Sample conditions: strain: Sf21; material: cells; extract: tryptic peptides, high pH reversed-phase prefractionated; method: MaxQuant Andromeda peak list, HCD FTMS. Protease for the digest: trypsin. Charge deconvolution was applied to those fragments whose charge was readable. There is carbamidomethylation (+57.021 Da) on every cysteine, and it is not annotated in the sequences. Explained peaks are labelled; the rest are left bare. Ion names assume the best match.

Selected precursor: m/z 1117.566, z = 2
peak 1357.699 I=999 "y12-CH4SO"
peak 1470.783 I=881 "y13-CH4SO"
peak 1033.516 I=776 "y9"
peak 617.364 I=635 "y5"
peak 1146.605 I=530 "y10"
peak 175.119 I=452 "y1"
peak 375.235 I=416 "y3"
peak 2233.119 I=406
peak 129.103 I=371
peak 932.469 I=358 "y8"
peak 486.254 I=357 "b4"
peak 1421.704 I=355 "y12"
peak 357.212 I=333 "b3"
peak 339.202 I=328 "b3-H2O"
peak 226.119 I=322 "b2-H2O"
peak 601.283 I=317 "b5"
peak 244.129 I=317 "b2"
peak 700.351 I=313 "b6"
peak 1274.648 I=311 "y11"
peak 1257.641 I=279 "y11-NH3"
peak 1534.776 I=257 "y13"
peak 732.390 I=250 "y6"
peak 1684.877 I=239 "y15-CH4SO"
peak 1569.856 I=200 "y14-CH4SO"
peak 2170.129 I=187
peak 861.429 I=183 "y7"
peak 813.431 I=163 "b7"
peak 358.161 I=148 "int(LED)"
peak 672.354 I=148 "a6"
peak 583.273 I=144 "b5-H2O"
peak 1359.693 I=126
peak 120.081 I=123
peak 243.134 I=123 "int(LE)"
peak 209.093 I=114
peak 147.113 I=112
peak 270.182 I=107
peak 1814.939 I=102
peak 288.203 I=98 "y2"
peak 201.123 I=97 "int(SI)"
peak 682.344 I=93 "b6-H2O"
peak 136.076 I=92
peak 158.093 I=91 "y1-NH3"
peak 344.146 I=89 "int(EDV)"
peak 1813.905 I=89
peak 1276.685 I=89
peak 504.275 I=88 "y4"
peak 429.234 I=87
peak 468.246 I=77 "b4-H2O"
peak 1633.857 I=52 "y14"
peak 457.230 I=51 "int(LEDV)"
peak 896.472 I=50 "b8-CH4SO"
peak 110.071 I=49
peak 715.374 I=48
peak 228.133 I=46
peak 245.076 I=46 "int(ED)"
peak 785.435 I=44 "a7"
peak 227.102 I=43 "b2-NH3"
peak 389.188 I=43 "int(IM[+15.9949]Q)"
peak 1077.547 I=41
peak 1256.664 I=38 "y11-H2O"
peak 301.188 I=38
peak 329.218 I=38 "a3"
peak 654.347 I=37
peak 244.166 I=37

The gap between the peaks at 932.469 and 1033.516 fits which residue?
The gap amounts to 101.047; the matching residue is threonine (T) at residue mass 101.048.

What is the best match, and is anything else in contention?
DKLEDVIM[+15.9949]QLTAEDLESIR - 99%

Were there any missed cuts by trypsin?
1 missed, following K2.

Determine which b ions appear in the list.
b2, b3, b4, b5, b6 and b7.